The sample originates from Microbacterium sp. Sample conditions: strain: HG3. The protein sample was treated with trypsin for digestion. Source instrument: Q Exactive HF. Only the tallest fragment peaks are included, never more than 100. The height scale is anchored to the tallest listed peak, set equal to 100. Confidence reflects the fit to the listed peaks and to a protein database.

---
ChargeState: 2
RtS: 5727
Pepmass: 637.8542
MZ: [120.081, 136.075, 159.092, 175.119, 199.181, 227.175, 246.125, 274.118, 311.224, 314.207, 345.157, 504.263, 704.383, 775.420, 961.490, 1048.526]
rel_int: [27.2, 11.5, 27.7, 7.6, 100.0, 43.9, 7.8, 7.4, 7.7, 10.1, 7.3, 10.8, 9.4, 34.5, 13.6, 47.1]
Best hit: LLSWASLIDEK
Estimated confidence: 0.99
Elemental formula: C59H95N13O18; Calculated mass: 1273.6918 Da; Precursor mass error: +1.6 ppm; Intensity explained: 86%; Bond coverage: 5 of 10; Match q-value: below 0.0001; Measured neutral mass: 1273.694 Da
Fragment ions: W immonium at 159.092; a2 at 199.181; b2 at 227.175; int. SW-CO at 246.125; int. SW at 274.118; b3 at 314.207; int. SWA at 345.157; y4 at 504.263; y6 at 704.383; y7 at 775.420; y8 at 961.490; y9 at 1048.526